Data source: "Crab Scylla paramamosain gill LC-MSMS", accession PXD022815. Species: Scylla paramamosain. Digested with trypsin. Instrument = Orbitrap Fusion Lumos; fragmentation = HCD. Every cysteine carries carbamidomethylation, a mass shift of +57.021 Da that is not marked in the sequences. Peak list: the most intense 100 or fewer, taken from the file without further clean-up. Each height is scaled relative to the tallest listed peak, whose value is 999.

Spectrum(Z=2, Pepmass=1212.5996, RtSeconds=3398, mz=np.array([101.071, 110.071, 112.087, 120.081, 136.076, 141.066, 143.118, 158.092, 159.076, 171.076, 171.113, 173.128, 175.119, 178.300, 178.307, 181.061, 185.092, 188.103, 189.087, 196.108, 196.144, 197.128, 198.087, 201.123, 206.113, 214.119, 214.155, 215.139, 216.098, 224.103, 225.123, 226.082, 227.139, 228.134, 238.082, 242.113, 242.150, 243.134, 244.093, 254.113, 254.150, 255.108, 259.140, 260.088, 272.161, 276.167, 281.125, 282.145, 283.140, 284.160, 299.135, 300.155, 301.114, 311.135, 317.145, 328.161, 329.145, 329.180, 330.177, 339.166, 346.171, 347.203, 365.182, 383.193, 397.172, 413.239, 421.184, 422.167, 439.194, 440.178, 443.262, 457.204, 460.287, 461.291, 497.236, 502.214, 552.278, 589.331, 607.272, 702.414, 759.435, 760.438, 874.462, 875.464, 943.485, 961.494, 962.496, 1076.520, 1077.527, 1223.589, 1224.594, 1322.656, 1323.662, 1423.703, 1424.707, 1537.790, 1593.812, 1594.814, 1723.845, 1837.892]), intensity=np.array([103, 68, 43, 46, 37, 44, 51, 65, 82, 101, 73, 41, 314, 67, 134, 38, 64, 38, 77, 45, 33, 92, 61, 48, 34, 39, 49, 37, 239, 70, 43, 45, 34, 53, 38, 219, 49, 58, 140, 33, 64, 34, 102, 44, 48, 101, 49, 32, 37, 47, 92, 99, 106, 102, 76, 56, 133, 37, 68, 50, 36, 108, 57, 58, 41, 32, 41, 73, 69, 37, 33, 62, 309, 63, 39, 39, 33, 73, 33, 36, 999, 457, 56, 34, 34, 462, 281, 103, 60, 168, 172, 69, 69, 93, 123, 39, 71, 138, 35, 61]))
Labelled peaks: 175.12 y1 | 276.17 y2 | 347.20 y3 | 460.29 y4 | 589.33 y5 | 702.41 y6 | 759.44 y7 | 874.46 y8 | 961.49 y9 | 1076.52 y10 | 1223.59 y11 | 1322.66 y12 | 1423.70 y13 | 1593.81 y15 | 159.08 b2 | 158.09 y1-NH3 | 259.14 y2-NH3 | 330.18 y3-NH3 | 443.26 y4-NH3 | 943.49 y9-H2O | 141.07 b2-H2O | 242.11 b3-H2O | 329.15 b4-H2O | 457.20 b5-H2O | 143.12 int. GL-CO | 171.08 int. TS-H2O | 171.11 int. GL | 173.13 int. TV-CO | 188.10 int. SQ-CO | 189.09 int. TS | 197.13 int. LT-H2O | 198.09 int. SQ-H2O | 201.12 int. TV | 214.16 int. QI-CO | 215.14 int. LT | 216.10 int. SQ | 225.12 int. LE-H2O | 226.08 int. NE-H2O | 228.13 int. IN | 242.15 int. QI | 243.13 int. LE | 244.09 int. NE | 254.15 int. GLT-H2O | 260.09 int. SDG | 272.16 int. GLT | 282.15 int. EGL-H2O | 299.14 int. TSQ-H2O | 300.16 int. EGL | 301.11 int. NEG | 317.15 int. TSQ | 329.18 int. SQI | 413.24 int. GLEL | 101.07 Imm-Q | 112.09 Imm-R-NH3 | 120.08 Imm-F | 461.29 y4+i | 760.44 y7+i | 875.46 y8+i | 962.50 y9+i | 1077.53 y10+i | 1224.59 y11+i | 1323.66 y12+i | 1424.71 y13+i
Leading candidate: GTTSQINEGLTVFDSDGLELATR
Conf.: 0.99
Not ruled out: none found
Molecular formula: C102H166N28O40
Monoisotopic mass: 2423.1816 Da
Cleavages seen: 15 of 22
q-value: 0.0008
Organism: Scylla paramamosain
Neutral mass: 2423.185 Da